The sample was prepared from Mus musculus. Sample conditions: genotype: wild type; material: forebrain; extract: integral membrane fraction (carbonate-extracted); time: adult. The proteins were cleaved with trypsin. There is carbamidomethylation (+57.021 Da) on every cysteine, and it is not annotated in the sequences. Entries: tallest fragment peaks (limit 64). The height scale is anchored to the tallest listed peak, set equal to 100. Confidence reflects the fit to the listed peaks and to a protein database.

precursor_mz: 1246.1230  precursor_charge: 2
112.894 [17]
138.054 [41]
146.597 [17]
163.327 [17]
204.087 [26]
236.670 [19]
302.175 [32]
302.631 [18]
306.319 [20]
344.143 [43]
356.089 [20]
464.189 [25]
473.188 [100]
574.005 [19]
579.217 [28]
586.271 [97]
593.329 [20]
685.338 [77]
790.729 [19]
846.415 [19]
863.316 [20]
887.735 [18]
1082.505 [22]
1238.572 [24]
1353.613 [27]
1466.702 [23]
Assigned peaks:
  464.189 y3
  579.217 y4
  1082.505 y8
  1238.572 y10
  1353.613 y11
  1466.702 y12
  344.143 b3
  473.188 b4
  586.271 b5
  685.338 b6
Suggested sequence: [+27.9949]-SEVELVQLVIDGVNYLIDCER, probability 90%
Molecular formula: C108H175N27O38S; Monoisotopic mass: 2490.2312 Da; Error: +0.1 ppm; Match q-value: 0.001; Source protein: Creatine kinase U-type, mitochondrial (Ckmt1, P30275); Residues: 379-399; Taxon: Mus musculus; Residues whose order the peaks leave open: S1-V3, Q7-V9, G12-V13, N14-I17, C19-R21